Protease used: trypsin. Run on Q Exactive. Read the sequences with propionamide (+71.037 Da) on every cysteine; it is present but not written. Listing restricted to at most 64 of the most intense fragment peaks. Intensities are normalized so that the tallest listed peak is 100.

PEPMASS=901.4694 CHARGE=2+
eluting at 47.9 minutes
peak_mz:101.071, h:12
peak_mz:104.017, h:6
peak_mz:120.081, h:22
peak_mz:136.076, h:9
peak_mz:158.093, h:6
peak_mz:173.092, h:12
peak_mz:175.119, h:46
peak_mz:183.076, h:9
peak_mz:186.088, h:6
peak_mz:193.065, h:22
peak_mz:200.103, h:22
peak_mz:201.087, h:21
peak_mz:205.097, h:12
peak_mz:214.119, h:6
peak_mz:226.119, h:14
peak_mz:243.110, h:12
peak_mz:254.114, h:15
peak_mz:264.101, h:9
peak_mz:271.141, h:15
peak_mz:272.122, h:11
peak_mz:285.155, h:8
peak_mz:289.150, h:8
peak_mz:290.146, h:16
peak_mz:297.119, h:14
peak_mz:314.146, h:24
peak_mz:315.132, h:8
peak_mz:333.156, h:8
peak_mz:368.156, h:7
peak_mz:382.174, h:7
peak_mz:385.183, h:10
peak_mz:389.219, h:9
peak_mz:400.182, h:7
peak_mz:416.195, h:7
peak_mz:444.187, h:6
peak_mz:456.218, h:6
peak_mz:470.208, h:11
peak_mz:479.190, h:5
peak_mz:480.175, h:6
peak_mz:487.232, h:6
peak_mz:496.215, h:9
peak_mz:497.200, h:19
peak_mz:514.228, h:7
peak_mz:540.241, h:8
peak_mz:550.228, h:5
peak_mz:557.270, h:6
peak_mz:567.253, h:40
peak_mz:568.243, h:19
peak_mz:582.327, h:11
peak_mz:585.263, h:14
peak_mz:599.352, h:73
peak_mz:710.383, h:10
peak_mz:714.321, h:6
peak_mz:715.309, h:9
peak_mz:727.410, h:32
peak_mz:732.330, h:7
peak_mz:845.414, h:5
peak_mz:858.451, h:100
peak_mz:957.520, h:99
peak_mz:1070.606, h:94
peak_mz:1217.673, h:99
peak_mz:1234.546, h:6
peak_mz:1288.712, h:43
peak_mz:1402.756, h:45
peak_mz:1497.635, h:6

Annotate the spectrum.
101.071 (imm. Q), 120.081 (imm. F), 158.093 (y1-NH3), 173.092 (a2), 175.119 (y1), 183.076 (b2-H2O), 186.088 (NA internal), 200.103 (AQ internal), 201.087 (b2), 226.119 (QP internal), 243.110 (QN internal), 254.114 (b3-H2O), 271.141 (AAQ internal), 272.122 (b3), 290.146 (y2), 314.146 (AQN internal), 333.156 (NAF internal), 382.174 (b4-H2O), 385.183 (AAQN internal), 389.219 (y3), 400.182 (b4), 496.215 (b5-H2O), 497.200 (b5-NH3), 514.228 (b5), 557.270 (a6), 567.253 (b6-H2O), 568.243 (b6-NH3), 582.327 (y5-NH3), 585.263 (b6), 599.352 (y5), 710.383 (y6-NH3), 714.321 (b7-H2O), 715.309 (b7-NH3), 727.410 (y6), 732.330 (b7), 845.414 (b8), 858.451 (y7), 957.520 (y8), 1070.606 (y9), 1217.673 (y10), 1288.712 (y11), 1402.756 (y12)

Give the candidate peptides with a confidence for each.
EAAQNAFLVMQPLVDR - 99%

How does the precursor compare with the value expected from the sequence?
The calculated m/z comes out at 901.4669, for an error of +2.8 ppm.

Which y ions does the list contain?
y1, y2, y3, y5, y6, y7, y8, y9, y10, y11 and y12.

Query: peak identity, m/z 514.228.
Identity of m/z 514.228: b5 - the first 5 residues (EAAQN), charge 1+.

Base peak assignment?
The ion at m/z 858.451 is y7, corresponding to the last 7 residues (MQPLVDR), charge 1+.